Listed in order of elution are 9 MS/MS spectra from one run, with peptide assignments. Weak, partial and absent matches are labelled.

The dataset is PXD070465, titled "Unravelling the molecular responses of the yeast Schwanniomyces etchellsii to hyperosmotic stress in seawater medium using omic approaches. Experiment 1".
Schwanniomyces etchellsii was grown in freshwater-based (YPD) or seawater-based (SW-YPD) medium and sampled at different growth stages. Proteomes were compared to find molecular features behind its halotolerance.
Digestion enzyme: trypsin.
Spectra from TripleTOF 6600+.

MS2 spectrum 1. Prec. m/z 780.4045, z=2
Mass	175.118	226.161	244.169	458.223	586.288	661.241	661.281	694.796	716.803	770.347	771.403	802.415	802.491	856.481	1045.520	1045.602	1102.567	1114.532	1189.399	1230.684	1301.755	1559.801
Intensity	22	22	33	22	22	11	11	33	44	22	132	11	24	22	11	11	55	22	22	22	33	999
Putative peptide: EEAKGNESQVSLIR, probability 90%
Error: -0.4 ppm
Fragment assignments:
y1 175.118
b4 458.223
prec-H2O^2+ 771.403
y7 802.491
y10 1102.567
y11 1230.684
prec 1559.801

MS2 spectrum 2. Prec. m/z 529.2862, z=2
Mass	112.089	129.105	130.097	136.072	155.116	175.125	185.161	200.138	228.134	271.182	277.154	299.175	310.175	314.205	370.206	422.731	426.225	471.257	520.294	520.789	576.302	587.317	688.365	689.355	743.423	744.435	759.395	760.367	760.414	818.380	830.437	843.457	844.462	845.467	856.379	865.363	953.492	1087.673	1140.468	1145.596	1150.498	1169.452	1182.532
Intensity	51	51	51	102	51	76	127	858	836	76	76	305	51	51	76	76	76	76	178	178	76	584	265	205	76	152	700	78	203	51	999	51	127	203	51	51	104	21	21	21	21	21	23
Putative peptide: NLAATPSLDR, probability 90%
Error: +1.4 ppm
Fragment assignments:
a2 200.138
b2 228.134
a3 271.182
b3 299.175
b4 370.206
b5 471.257
y5 587.317
y6 688.365
y7 759.395
y8 830.437

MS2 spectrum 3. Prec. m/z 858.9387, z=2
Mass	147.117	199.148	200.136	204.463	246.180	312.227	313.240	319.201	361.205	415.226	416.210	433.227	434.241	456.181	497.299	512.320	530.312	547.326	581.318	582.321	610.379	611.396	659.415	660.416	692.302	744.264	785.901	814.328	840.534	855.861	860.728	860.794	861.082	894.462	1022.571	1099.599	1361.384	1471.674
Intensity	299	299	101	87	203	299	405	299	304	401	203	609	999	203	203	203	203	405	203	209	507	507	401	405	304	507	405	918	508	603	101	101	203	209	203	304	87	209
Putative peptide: GKGGEEHKAYWLDVK, probability 90%
Error: -0.2 ppm
Fragment assignments:
y2 246.180
y3 361.205
b14^2+ 785.901
y7 894.462
y8 1022.571
b13 1471.674

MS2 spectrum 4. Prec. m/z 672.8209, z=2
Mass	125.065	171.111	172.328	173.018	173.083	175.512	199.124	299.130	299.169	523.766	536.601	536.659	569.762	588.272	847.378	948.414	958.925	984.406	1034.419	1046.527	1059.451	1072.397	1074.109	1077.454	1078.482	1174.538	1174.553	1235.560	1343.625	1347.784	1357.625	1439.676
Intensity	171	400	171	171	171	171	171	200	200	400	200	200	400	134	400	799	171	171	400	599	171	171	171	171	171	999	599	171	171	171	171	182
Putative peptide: GLPETGEYHWR, probability 90%
Error: +1.0 ppm
Fragment assignments:
b2 171.111
b8 847.378
y7 948.414
y8-H2O 1059.451
y8 1077.454
y9 1174.538

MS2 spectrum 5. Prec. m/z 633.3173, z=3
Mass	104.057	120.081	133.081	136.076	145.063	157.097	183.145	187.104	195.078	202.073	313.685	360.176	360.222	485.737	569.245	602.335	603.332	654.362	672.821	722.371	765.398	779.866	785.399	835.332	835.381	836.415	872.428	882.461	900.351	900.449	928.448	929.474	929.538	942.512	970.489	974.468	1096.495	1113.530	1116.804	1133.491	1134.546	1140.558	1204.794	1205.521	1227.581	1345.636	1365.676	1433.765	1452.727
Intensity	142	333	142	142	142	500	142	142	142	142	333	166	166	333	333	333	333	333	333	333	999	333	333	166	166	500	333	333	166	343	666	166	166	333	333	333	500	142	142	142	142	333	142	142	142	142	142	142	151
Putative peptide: TPKPVMMANYYENLAR, probability 90%
Error: +3.9 ppm
Fragment assignments:
immonium Y 136.076
b9^2+ 485.737
y5 602.335
b6 654.362
y6 765.398
b7 785.399
y7 928.448
b9 970.489
y9-NH3 1096.495
y9 1113.530

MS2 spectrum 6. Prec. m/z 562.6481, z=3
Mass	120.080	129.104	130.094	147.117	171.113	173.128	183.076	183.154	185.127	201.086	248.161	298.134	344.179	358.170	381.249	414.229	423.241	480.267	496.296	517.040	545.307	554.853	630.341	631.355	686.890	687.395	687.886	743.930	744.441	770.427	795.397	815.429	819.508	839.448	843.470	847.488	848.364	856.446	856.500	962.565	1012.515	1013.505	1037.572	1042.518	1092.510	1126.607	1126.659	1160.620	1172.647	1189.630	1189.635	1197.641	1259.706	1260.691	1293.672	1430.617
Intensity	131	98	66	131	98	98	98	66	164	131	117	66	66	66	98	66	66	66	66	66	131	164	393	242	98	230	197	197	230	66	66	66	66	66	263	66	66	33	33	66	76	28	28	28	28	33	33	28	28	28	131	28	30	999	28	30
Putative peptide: EALIADINKDIEITK, probability 90%
Error: -1.3 ppm
Fragment assignments:
y1-H2O 129.104
b2-H2O 183.076
b2 201.086
y2 248.161
y11^2+ 630.341
y12^2+ 686.890
b14^2+ 770.427
prec^2+ 843.470
y11 1259.706

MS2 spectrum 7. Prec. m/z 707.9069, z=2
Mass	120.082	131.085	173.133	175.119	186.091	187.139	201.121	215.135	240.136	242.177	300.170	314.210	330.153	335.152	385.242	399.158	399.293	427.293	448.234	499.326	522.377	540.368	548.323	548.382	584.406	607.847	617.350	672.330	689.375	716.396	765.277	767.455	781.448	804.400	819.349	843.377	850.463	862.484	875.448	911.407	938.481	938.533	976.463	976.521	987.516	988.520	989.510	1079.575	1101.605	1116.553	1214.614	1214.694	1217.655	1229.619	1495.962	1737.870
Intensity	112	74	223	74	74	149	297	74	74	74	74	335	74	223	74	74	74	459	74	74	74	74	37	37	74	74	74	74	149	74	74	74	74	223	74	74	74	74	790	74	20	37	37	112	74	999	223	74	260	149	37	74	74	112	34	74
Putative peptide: TVLLLADQLIC[+57.0215]R, probability 90%; else TVLLLADQLLC[+57.0215]R, probability 5%
Error: -1.5 ppm
Fragment assignments for the leading candidate:
y1 175.119
b2 201.121
b3 314.210
y2 335.152
b4 427.293
y3 448.234
b5 540.368
y10^2+ 607.847
y5 689.375
y6 804.400
y7 875.448
y8 988.520
y9 1101.605
y10 1214.694

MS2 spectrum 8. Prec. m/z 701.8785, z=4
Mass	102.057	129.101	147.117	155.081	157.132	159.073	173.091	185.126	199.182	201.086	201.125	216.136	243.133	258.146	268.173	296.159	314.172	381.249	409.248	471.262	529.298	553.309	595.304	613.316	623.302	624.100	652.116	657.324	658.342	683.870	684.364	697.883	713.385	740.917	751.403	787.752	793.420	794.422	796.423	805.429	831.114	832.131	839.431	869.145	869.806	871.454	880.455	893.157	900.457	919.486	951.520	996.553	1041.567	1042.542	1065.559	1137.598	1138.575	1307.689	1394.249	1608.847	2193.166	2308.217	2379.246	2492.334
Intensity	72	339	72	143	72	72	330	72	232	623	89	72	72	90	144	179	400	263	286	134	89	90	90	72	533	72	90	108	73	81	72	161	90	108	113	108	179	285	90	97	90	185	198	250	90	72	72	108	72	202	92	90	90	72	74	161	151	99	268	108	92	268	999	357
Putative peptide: EALIADINKDIEITKDALSKPSYEK, probability 90%
Error: -0.2 ppm
Fragment assignments:
a1 102.057
y1-H2O 129.101
a2 173.091
b2 201.086
y2-H2O 258.146
b3-H2O 296.159
b3 314.172
b4-H2O 409.248
b6-H2O 595.304
b6 613.316
y5 623.302
y12^2+ 683.870
y6 751.403
y21^3+ 793.420
y14-NH3^2+ 796.423
y22^3+ 831.114
y8 951.520
b10-H2O 1065.559
y10 1137.598
b12-H2O 1307.689
y14 1608.847

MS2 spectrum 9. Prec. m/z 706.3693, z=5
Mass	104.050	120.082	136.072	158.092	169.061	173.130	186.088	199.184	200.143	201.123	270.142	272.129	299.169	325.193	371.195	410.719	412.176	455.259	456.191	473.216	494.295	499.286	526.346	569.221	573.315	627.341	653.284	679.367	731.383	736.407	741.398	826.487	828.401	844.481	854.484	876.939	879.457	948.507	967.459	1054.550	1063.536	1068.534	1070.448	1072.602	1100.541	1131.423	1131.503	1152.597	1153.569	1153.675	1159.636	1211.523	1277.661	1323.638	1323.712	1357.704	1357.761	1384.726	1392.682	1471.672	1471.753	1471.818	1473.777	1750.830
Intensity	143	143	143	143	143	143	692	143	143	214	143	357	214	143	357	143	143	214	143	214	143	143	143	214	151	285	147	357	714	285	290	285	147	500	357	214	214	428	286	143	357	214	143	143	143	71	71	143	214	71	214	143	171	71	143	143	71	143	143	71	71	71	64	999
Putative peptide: LRDIENLVAEAVQVNIPFNNPITGFC[+57.0215]AFTHK, probability 45%; else LRDLENLVADAVQINIPFNNPITGFC[+57.0215]AFTHK, probability 30%; else LRDLENLVAEAVQVNIPFNNPITGFC[+57.0215]AFTHK, probability 10%
Fragment assignments for the leading candidate:
immonium F 120.082
b6^2+ 371.195
internal PFNN 473.216
b5 627.341
b6 741.398
a7 826.487
b7 854.484
y8 967.459
y20^2+ 1152.597
b12 1323.712
y12 1392.682
y15 1750.830